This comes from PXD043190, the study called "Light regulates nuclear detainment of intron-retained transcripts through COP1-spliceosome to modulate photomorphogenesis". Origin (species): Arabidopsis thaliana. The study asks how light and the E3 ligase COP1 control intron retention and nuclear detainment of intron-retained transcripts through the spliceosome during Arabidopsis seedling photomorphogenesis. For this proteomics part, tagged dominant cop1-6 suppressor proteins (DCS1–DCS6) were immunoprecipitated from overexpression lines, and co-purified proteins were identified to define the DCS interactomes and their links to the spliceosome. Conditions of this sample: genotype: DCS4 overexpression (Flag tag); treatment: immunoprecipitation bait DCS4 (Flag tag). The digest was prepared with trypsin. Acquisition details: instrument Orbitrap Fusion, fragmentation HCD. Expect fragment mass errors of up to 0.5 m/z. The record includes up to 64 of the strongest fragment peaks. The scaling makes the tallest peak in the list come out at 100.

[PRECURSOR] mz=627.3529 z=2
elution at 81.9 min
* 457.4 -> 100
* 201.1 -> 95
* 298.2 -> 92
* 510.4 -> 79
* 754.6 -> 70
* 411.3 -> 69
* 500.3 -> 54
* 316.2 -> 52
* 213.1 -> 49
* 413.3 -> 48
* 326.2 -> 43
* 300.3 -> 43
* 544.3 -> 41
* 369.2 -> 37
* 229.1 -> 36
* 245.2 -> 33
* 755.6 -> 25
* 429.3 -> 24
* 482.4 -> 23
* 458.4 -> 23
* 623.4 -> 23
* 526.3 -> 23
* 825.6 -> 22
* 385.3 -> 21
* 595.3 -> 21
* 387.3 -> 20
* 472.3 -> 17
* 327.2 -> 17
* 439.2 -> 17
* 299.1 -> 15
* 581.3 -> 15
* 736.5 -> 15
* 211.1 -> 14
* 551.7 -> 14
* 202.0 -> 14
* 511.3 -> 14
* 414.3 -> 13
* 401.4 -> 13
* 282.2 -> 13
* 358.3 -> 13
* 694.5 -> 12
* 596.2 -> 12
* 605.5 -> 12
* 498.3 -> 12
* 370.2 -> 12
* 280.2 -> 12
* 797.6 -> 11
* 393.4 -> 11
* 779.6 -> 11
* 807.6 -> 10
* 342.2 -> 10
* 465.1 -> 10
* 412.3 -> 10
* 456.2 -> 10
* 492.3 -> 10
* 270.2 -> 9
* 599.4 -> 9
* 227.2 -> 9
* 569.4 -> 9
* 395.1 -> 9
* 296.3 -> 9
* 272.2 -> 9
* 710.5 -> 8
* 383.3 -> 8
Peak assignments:
201.1 a2
211.1 b2-H2O
227.2 y2-H2O
229.1 b2
245.2 y2
298.2 b3-H2O
316.2 b3
342.2 y3-H2O
411.3 b4-H2O
412.3 b4-H2O isotope
429.3 b4
457.4 y4
458.4 y4 isotope
472.3 a5
482.4 b5-H2O
500.3 b5
526.3 y5-H2O
544.3 y5
710.5 b7
736.5 y7-H2O
754.6 y7
755.6 y7 isotope
779.6 b8-H2O
825.6 y8
Proposed sequence: DLSLAPLSPDLL (99%)
Calculated monoisotopic mass: 1252.6915 Da | Intensity explained: 54% | Bond coverage: 7 of 11 | Order taken from the database: D1-L2, P6-L7, P9-D10